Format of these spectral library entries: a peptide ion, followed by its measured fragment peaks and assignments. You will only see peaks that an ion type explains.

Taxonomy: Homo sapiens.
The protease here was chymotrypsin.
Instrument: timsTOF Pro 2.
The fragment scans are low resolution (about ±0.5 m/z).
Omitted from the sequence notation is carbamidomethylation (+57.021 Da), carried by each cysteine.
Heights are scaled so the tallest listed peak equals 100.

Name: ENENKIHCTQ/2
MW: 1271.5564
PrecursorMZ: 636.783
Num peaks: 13
248.16 16 y2
515.27 44 y8++
528.23 9 y4-NH3
545.24 51 y4
572.29 19 y9++
627.80 100 p-H2O++
658.32 13 y5
710.36 11 b6-H2O
728.37 38 b6
786.40 15 y6
848.40 10 b7-NH3
865.41 9 b7
1125.51 10 y9-H2O
Match confidence: very strong